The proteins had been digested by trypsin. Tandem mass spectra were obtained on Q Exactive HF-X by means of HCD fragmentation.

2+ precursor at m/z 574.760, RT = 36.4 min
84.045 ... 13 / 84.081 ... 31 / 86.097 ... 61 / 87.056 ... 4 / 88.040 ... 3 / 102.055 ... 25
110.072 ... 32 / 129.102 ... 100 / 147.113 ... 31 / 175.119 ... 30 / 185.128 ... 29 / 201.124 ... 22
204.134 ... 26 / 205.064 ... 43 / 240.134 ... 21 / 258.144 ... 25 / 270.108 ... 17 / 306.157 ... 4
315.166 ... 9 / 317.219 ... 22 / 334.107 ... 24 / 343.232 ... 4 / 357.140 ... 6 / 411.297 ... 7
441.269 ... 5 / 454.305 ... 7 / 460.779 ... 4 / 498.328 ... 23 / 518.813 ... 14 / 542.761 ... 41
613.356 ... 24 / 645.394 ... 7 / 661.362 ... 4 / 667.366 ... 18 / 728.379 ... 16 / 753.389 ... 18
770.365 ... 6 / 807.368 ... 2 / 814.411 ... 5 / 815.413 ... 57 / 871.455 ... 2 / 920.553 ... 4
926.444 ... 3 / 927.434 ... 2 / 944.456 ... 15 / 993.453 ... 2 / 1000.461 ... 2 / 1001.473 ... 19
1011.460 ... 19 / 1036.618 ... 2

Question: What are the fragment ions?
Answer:
- 185.13: y1
- 411.30: y3
- 498.33: y4
- 613.36: y5
- 728.38: y6
- 815.41: y7
- 944.46: y8
- 1001.47: y9
- 205.06: b2
- 334.11: b3
- 926.44: y8-H2O
- 927.43: y8-NH3
- 270.11: b3-CH4SO
- 357.14: b4-CH4SO
- 542.76: parent-CH4SO²⁺
- 84.05: E-H2O immonium
- 86.10: L/I immonium
- 88.04: D immonium
- 102.06: E immonium

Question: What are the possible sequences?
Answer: M(ox)GESDDSILR(+10), probability 0.99

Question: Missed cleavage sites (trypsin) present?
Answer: None present.